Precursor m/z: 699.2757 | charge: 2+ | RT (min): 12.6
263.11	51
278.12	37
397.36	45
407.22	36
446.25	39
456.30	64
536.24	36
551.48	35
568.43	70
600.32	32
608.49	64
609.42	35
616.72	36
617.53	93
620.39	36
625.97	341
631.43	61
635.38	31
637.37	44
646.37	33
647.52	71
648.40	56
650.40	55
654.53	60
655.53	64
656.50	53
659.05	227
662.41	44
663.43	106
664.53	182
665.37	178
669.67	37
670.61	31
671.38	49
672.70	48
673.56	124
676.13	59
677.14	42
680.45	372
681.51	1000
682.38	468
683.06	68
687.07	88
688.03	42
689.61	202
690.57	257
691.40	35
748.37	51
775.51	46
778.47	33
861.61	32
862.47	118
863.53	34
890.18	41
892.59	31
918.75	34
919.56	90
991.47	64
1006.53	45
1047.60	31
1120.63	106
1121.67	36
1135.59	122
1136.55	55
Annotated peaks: y2 263.11 | b2 278.12 | b3 407.22 | b4 536.24 | y5 620.39 | b10++ 625.97 | b5 650.40 | parent-H2O++ 690.57 | y6 748.37 | b6 778.47 | y7 862.47 | y7 iso1 863.53 | b7 892.59 | y8 991.47 | b8 1006.53 | y9 1120.63 | y9 iso1 1121.67 | b9 1135.59 | b9 iso1 1136.55
Likeliest peptide: YNEENKNNEDE - firm, 99%
Modifications: none
Theoretical neutral mass: 1396.5379 Da
Bonds covered: 9 of 10
From protein: Phosphate acyltransferase (plsX, Q18B41)
Location: 330-340

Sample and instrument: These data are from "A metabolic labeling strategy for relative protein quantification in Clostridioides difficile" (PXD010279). Organism: Clostridioides difficile 630. Protein digestion was performed with trypsin. The mass spectrometer used was LTQ Orbitrap Velos, with CID as the fragmentation method. Fragment m/z values are accurate only to about 0.5.